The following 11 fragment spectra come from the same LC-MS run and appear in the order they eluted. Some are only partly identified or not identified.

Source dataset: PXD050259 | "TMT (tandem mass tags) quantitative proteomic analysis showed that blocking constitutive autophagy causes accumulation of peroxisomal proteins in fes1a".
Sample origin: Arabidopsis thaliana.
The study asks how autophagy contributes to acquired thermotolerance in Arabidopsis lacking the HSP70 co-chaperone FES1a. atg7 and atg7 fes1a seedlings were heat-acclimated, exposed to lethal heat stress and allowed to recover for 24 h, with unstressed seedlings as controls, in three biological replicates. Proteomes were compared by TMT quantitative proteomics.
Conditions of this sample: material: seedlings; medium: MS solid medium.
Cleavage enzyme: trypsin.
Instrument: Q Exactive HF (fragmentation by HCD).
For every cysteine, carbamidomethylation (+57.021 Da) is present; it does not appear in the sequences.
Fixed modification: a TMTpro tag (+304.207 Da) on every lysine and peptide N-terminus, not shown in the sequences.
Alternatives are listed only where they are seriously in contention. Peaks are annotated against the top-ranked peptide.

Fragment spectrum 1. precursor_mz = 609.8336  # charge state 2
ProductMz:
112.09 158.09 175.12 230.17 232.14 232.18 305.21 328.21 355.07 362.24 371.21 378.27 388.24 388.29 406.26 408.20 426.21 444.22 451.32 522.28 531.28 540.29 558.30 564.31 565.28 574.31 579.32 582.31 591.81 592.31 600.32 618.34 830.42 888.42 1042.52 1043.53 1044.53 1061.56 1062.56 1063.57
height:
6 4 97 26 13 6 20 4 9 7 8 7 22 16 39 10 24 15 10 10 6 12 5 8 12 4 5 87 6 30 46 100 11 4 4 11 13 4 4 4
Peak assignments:
175.12 y1
388.24 y3
600.32 y5
406.26 b1
618.34 b3
830.42 b5
522.28 b7^2
158.09 y1-NH3
371.21 y3-NH3
582.31 y5-H2O
378.27 a1
426.21 internal PDGR
112.09 imm R-NH3
305.21 whole tag
Potential peptides: {"TPDPDGRR with an M+1 precursor": 0.80}

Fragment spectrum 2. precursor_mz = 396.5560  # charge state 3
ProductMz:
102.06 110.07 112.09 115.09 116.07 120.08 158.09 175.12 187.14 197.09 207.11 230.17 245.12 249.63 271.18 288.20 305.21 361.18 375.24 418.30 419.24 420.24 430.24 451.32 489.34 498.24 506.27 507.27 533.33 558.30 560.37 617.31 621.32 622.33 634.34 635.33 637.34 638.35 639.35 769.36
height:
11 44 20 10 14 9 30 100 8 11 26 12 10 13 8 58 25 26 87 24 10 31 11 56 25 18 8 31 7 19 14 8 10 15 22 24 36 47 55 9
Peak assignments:
175.12 y1
361.18 y3
498.24 y4
249.63 y4^2
769.36 y7
418.30 b1
489.34 b2
560.37 b3
158.09 y1-NH3
102.06 imm E
110.07 imm H
112.09 imm R-NH3
305.21 whole tag
Potential peptides: {"LAAEHGER with an M+1 precursor": 0.99}
Calculated mass: 1185.6427 Da; Share of listed intensity explained: 36%; Residues whose order the peaks leave open: G6-E7

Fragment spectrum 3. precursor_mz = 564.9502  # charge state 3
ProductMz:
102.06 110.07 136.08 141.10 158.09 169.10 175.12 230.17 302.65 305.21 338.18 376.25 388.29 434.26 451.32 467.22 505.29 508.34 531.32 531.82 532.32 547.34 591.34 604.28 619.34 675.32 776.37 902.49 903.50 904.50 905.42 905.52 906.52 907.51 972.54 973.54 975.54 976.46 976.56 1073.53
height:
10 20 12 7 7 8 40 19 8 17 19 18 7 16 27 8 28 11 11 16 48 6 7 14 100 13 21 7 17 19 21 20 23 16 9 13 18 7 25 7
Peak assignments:
175.12 y1
338.18 y2
467.22 y3
604.28 y4
302.65 y4^2
675.32 y5
776.37 y6
976.46 y8
376.25 b1
505.29 b2
619.34 b3
158.09 y1-NH3
591.34 a3
141.10 internal PA-CO
169.10 internal PA
102.06 imm E
110.07 imm H
136.08 imm Y
305.21 whole tag
Potential peptides: {"AENPAETAHEYR with an M+1 precursor": 0.99}
Calculated mass: 1690.8236 Da; Share of listed intensity explained: 51%; Residues whose order the peaks leave open: A5-E6

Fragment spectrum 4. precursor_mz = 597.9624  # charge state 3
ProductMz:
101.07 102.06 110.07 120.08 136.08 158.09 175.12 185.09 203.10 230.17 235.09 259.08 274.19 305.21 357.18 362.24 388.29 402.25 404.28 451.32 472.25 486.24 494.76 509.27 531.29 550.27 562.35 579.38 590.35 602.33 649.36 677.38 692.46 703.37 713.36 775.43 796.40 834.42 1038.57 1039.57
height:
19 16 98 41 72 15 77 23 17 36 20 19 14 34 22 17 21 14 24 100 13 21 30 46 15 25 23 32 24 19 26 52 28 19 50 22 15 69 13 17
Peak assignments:
175.12 y1
402.25 y3
531.29 y4
602.33 y5
703.37 y6
404.28 b1
562.35 b3
677.38 b4
158.09 y1-NH3
101.07 imm Q
102.06 imm E
136.08 imm Y
305.21 whole tag
Potential peptides: {"VTGDYSCTAEVQR with an M+2 precursor": 0.99}
Calculated mass: 1788.8637 Da; Share of listed intensity explained: 32%; Residues whose order the peaks leave open: T2-G3, Y5-C7, V11-Q12

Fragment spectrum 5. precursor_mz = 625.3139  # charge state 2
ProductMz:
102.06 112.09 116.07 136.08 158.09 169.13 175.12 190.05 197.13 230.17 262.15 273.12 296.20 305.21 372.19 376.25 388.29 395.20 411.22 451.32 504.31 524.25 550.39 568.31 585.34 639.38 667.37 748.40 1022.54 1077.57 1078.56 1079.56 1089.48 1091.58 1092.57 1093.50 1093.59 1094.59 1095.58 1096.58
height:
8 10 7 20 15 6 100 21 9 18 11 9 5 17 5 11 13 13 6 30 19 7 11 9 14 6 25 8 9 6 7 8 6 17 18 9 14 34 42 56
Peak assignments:
175.12 y1
395.20 y3
524.25 y4
158.09 y1-NH3
102.06 imm E
112.09 imm R-NH3
136.08 imm Y
305.21 whole tag
Potential peptides: {"GSFEEGYR with an M+1 precursor": 0.65}

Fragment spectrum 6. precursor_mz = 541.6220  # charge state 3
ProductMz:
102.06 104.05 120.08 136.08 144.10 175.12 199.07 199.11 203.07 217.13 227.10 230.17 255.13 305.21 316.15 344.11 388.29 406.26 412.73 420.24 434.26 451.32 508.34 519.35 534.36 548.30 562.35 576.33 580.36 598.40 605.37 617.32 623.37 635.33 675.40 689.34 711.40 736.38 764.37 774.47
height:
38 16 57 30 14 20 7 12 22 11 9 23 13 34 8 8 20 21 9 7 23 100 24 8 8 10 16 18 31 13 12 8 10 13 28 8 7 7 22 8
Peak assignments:
451.32 y1
580.36 y2
711.40 y3
434.26 b1
548.30 b2
635.33 b3
764.37 b4
562.35 y2-H2O
617.32 b3-H2O
406.26 a1
736.38 a4
102.06 imm E
104.05 imm M
120.08 imm F
305.21 whole tag
Potential peptides: {"ENSEFMEK with an M+1 precursor": 0.99}
Calculated mass: 1620.8315 Da; Share of listed intensity explained: 53%; Residues whose order the peaks leave open: none

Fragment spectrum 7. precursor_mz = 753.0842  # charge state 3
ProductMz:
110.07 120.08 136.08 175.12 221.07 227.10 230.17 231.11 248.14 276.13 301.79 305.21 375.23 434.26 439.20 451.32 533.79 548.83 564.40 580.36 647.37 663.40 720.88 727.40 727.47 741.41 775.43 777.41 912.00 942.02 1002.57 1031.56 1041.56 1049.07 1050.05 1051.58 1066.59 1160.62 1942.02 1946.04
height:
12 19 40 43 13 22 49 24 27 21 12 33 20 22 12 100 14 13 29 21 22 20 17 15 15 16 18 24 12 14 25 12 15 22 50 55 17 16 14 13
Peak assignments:
175.12 y1
375.23 y3
775.43 y7
1031.56 y9
912.00 y13^2
434.26 b1
548.83 b4^2
741.41 b7^2
1041.56 b13^2
305.21 whole tag
Potential peptides: {"EKTEEQQLSAELSR with an M+1 precursor": 0.75}

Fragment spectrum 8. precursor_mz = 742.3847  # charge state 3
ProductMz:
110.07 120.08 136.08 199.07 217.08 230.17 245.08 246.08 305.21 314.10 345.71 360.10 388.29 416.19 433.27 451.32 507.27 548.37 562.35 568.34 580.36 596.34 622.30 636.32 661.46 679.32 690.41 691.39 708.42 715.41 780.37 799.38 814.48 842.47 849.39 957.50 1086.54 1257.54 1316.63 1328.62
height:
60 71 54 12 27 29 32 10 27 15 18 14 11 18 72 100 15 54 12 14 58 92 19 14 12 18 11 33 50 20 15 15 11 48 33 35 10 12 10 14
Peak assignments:
451.32 y1
580.36 y2
708.42 y3
433.27 b1
596.34 b2
842.47 b4
957.50 b5
1086.54 b6
562.35 y2-H2O
690.41 y3-H2O
691.39 y3-NH3
345.71 y3-H2O^2
568.34 a2
715.41 a3
814.48 a4
199.07 internal DT-H2O
217.08 internal DT
245.08 internal DE
360.10 internal DED
120.08 imm F
136.08 imm Y
305.21 whole tag
Potential peptides: {"QYFVDEDDTVQEK with an M+1 precursor": 0.99}
Calculated mass: 2223.1192 Da; Share of listed intensity explained: 69%; Residues whose order the peaks leave open: F3-V4, D7-V10

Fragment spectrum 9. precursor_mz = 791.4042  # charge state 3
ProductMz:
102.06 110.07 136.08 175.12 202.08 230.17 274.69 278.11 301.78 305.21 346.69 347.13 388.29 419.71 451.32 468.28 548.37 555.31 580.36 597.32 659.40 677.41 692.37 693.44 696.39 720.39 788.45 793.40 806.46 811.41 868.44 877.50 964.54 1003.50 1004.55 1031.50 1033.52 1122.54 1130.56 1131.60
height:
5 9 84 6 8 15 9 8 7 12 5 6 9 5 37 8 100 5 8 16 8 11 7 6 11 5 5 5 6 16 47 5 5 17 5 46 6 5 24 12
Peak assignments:
451.32 y1
548.37 y2
274.69 y2^2
677.41 y3
806.46 y4
877.50 y5
468.28 b1
597.32 b2
696.39 b3
811.41 b4
868.44 b5
1031.50 b6
1130.56 b7
659.40 y3-H2O
788.45 y4-H2O
793.40 b4-H2O
1003.50 a6
202.08 internal NS
278.11 internal YN
102.06 imm E
136.08 imm Y
305.21 whole tag
Potential peptides: {"YEVDGYVYNSAEEPK with an M+1 precursor": 0.95}
Calculated mass: 2370.1877 Da; Share of listed intensity explained: 79%; Residues whose order the peaks leave open: Y8-S10

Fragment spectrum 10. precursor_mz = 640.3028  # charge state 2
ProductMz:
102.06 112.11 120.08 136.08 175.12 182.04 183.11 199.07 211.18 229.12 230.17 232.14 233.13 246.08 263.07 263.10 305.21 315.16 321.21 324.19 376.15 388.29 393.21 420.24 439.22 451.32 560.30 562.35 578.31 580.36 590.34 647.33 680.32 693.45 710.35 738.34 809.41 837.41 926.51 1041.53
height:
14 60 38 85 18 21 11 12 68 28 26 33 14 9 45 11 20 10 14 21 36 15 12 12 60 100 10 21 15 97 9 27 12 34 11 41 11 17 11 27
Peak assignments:
420.24 b1
578.31 b3
738.34 b4
837.41 b5
263.10 y2-NH3
560.30 b3-H2O
710.35 a4
809.41 a5
120.08 imm F
136.08 imm Y
305.21 whole tag
Potential peptides: {"DGTCVYNF": 0.60}

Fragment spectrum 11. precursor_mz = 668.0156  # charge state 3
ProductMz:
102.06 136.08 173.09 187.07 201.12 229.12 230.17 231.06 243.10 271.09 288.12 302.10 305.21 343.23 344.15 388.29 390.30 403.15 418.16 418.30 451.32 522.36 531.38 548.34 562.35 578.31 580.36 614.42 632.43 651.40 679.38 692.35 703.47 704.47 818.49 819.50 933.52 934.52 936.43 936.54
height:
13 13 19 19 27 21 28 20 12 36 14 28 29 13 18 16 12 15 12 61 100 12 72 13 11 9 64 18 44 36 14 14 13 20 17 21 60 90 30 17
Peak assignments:
578.31 b3
692.35 b4
936.43 b6
934.52 y6-H2O
102.06 imm E
305.21 whole tag
Potential peptides: {"EGSNEDLMKDLAA with an M+1 precursor": 0.25}